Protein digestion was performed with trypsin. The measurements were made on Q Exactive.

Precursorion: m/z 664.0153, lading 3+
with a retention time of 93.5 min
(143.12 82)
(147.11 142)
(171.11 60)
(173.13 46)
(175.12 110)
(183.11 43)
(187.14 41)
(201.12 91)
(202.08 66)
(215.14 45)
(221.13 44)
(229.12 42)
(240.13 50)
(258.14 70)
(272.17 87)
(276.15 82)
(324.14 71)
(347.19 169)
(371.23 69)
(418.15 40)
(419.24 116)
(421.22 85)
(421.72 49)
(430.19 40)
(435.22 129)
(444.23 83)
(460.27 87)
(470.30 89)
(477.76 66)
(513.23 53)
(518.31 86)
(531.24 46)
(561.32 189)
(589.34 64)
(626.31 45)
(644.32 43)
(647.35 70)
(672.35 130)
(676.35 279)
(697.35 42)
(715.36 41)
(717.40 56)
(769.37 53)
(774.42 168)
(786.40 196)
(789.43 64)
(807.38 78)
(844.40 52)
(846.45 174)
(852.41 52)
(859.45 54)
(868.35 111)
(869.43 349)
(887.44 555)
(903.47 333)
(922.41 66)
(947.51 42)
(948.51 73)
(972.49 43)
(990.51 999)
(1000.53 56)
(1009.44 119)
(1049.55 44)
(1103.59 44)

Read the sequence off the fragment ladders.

The 3+ precursor ion, m/z 664.0153, has neutral mass 1989.024 Da.

The y ladder begins at 19.018 (water plus a proton) and is read from the C-terminus:
y1 147.11: +128.09 = K
y2 276.15: +129.04 = E
y3 347.19: +71.04 = A
y4 460.27: +113.08 = L/I
y5 561.32: +101.05 = T
y6 676.35: +115.03 = D
y7 789.43: +113.08 = L/I
y8 846.45: +57.02 = G
y9 903.47: +57.02 = G
y10 990.51: +87.04 = S
y11 1103.59: +113.08 = L/I
Last y ion to whole peptide (MH+): 886.44 = an open gap

b series (read from the N-terminus; start 1.007, a proton):
b? 371.23: +370.22 = an open gap
b? 470.30: +99.07 = V
b? 672.35: +202.05 = tentatively D + S, order unknown
b? 786.40: +114.05 = N
b? 887.44: +101.04 = T
b? 1000.53: +113.09 = L/I

These steps get as far as [370.22]V[202.05]NTLSGGLDTLAEK, leaving the gaps open. I and L are not distinguished.

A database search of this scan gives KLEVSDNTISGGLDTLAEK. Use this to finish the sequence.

KLE accounts for the 370.22 gap (calc. 370.222).
SD accounts for the 202.05 gap (calc. 202.059).
Whole peptide: calculated 1989.027 Da, measured 1989.024.

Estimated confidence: high, 99%
Ion assignments: 990.51 = y10, 887.44 = b8, 869.43 = b8-H2O, 903.47 = y9, 676.35 = y6, 786.40 = b7, 561.32 = y5, 846.45 = y8, 347.19 = y3, 147.11 = y1, 672.35 = b6, 435.22 = b8-H2O++, 201.12 = internal-IS, 470.30 = b4, 460.27 = y4, 444.23 = b8++, 276.15 = y2, 143.12 = internal-GL-CO, 258.14 = y2-H2O, 371.23 = b3, 202.08 = internal-SGG, 789.43 = y7, 171.11 = internal-GL, 1000.53 = b9, 859.45 = a8, 769.37 = b7-NH3, 173.13 = internal-IS-CO, 215.14 = internal-TI, 1103.59 = y11, 972.49 = y10-H2O, 183.11 = internal-IS-H2O, 229.12 = internal-EV, 187.14 = internal-TI-CO, 715.36 = b14++, 418.15 = internal-SDNT